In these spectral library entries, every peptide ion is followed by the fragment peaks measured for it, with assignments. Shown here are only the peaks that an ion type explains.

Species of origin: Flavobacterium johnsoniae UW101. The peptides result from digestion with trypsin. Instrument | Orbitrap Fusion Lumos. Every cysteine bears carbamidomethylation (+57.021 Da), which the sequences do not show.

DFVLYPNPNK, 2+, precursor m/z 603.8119
mz 120.081 intens 64 Imm-F
mz 129.102 intens 14 y(1)-H2O
mz 130.086 intens 9 y(1)-NH3
mz 136.076 intens 15 Imm-Y
mz 147.113 intens 20 y(1)
mz 212.103 intens 16 internal PN
mz 213.161 intens 7 internal VL
mz 235.108 intens 79 a(2)
mz 244.129 intens 7 y(2)-NH3
mz 263.103 intens 100 b(2)
mz 341.183 intens 12 y(3)-NH3
mz 358.209 intens 52 y(3)
mz 362.172 intens 38 b(3)
mz 472.252 intens 15 y(4)
mz 475.253 intens 6 b(4)
mz 552.278 intens 8 y(5)-NH3
mz 569.305 intens 82 y(5)
mz 732.369 intens 61 y(6)
mz 845.452 intens 43 y(7)
mz 944.519 intens 21 y(8)
Assignment confidence: confident, 99%

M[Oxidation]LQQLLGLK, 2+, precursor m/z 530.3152
mz 129.102 intens 19 y(1)-H2O
mz 130.086 intens 21 y(1)-NH3
mz 147.112 intens 44 y(1)
mz 197.128 intens 11 b(2)-CH4SO
mz 233.131 intens 100 a(2)
mz 261.126 intens 16 b(2)
mz 317.218 intens 43 y(3)
mz 389.186 intens 19 b(3)
mz 430.302 intens 28 y(4)
mz 498.315 intens 28 parent-CH4SO^2+
mz 543.385 intens 18 y(5)
mz 654.417 intens 23 y(6)-NH3
mz 671.444 intens 39 y(6)
mz 782.478 intens 35 y(7)-NH3
mz 799.504 intens 63 y(7)
mz 912.591 intens 13 y(8)
Assignment confidence: confident, 99%

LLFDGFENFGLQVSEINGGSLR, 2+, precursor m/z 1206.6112
mz 175.119 intens 15 y(1)
mz 199.179 intens 22 a(2)
mz 227.175 intens 33 b(2)
mz 320.123 intens 23 internal FDG
mz 603.320 intens 30 y(6)
mz 932.478 intens 69 y(9)
mz 1031.545 intens 56 y(10)
mz 1142.586 intens 22 y(11)-NH3
mz 1159.605 intens 67 y(11)
mz 1272.691 intens 31 y(12)
mz 1312.691 intens 19 y(13)-NH3
mz 1329.709 intens 100 y(13)
mz 1590.818 intens 34 y(15)
mz 1719.869 intens 27 y(16)
Assignment confidence: confident, 99%

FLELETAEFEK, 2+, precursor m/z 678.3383
mz 120.080 intens 65 Imm-F
mz 129.102 intens 5 y(1)-H2O
mz 130.086 intens 3 y(1)-NH3
mz 147.112 intens 6 y(1)
mz 201.086 intens 3 internal AE
mz 215.138 intens 10 internal LE-CO
mz 225.124 intens 4 internal LE-H2O
mz 233.164 intens 100 a(2)
mz 243.133 intens 9 internal LE
mz 258.144 intens 4 y(2)-H2O
mz 261.159 intens 39 b(2)
mz 276.154 intens 4 y(2)
mz 277.117 intens 4 internal EF
mz 302.134 intens 3 internal ETA
mz 354.163 intens 3 y(6)-NH3^2+
mz 372.174 intens 3 internal ELE
mz 390.201 intens 18 b(3)
mz 423.223 intens 23 y(3)
mz 534.257 intens 4 y(4)-H2O
mz 552.265 intens 13 y(4)
mz 623.302 intens 11 y(5)
mz 724.349 intens 22 y(6)
mz 835.382 intens 9 y(7)-H2O
mz 853.392 intens 27 y(7)
mz 966.476 intens 34 y(8)
mz 1077.508 intens 15 y(9)-H2O
mz 1095.518 intens 52 y(9)
mz 1208.600 intens 7 y(10)
Assignment confidence: confident, 99%